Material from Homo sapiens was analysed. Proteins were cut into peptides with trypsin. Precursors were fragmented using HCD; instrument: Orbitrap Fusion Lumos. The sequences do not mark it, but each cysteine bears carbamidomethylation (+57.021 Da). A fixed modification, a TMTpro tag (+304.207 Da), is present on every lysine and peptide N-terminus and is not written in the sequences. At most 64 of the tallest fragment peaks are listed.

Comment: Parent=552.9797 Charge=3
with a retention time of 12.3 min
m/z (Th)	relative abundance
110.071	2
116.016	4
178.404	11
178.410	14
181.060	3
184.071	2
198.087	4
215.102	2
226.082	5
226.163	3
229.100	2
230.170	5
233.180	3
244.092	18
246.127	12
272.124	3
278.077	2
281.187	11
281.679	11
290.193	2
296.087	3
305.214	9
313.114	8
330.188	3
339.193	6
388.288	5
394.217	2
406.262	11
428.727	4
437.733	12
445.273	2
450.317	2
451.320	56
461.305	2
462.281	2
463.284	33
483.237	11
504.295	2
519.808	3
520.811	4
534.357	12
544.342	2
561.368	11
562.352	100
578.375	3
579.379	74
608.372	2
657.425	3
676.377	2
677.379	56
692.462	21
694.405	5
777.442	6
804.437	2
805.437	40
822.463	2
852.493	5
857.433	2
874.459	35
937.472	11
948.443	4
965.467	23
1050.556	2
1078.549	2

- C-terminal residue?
  Residue: lysine (K).

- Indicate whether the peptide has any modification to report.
  No reportable modification.

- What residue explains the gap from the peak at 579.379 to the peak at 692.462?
  Measured gap 113.083 versus residue mass 113.084: a match to leucine or isoleucine (L/I).

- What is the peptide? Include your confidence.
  {"TGVDQCIQK": "99%"}

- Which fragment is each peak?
  int(VD) (215.102) | y1 2+ (226.163) | int(DQ) (244.092) | int(GVD) (272.124) | y2-NH3 2+ (281.679) | y2 2+ (290.193) | whole tag (305.214) | b1 (406.262) | b2-H2O (445.273) | y1 (451.320) | b2 (463.284) | a3 (534.357) | b3-H2O (544.342) | y2-H2O (561.368) | b3 (562.352) | y2 (579.379) | b4 (677.379) | y3 (692.462) | a5 (777.442) | b5 (805.437) | y4 (852.493) | a6 (937.472) | b6-NH3 (948.443) | b6 (965.467) | a7 (1050.556) | b7 (1078.549)